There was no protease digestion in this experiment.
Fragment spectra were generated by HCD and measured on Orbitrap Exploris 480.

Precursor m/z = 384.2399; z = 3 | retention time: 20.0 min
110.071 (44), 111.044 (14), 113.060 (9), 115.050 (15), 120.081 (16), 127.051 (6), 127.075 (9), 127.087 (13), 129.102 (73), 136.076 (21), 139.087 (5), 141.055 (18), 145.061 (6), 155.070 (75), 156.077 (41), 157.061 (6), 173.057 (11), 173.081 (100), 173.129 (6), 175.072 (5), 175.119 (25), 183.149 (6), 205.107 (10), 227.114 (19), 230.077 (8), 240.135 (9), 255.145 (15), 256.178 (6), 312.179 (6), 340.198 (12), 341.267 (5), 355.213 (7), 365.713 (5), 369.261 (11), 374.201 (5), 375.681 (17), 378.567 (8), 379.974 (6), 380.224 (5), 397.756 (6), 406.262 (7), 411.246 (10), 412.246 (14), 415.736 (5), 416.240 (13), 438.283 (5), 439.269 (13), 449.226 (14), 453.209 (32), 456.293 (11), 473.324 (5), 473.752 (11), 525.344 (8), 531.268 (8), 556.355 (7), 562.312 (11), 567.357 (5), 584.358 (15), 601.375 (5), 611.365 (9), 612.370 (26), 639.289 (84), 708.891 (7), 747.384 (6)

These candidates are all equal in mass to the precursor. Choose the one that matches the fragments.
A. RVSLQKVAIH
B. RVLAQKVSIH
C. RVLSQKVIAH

Candidate C.

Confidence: confident, 99%
Ion assignments: H immonium 110.071; y_1 156.077; y_2 227.114; b_2-NH3²⁺ 120.081; b_5 584.358; y_4 439.269; y_3 340.198; b_4 456.293; b_3 369.261; p-NH3³⁺ 378.567; b_7²⁺ 406.262; a_5 556.355; b_2 256.178; y_5 567.357; b_4-H2O 438.283; a_3 341.267